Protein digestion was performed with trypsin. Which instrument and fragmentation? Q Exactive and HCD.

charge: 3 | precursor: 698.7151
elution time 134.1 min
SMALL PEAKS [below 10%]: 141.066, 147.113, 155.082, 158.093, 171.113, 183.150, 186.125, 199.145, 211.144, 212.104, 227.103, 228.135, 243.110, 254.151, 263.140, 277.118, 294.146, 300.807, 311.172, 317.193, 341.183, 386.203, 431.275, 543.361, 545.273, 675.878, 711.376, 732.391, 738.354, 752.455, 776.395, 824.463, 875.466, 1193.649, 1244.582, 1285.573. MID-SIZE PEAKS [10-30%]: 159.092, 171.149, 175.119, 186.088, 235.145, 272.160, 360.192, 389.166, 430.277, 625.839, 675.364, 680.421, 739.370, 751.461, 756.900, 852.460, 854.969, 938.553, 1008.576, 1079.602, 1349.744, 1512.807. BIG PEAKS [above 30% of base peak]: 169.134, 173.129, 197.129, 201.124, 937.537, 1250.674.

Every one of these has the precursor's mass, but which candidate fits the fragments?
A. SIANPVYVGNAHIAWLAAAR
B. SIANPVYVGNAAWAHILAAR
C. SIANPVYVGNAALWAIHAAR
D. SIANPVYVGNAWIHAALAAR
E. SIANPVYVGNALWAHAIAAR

Option B: SIANPVYVGNAAWAHILAAR. Match counts for b and y ions: 15 for A, 20 for B, 17 for C, 16 for D and 16 for E.

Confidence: 0.99
Peak identities:
* 175.12 = y1
* 317.19 = y3
* 430.28 = y4
* 543.36 = y5
* 680.42 = y6
* 751.46 = y7
* 937.54 = y8
* 1008.58 = y9
* 1079.60 = y10
* 1193.65 = y11
* 1250.67 = y12
* 625.84 = y12^2+
* 1349.74 = y13
* 1512.81 = y14
* 756.90 = y14^2+
* 854.97 = y16^2+
* 201.12 = b2
* 272.16 = b3
* 386.20 = b4
* 776.40 = b15^2+
* 158.09 = y1-17
* 254.15 = b3-18
* 173.13 = a2
* 169.13 = internal PV-28
* 186.09 = internal AN
* 197.13 = internal PV
* 212.10 = internal NP
* 235.15 = internal VY-28
* 243.11 = internal GNA
* 263.14 = internal VY
* 311.17 = internal NPV
* 360.19 = internal PVY
* 159.09 = W immonium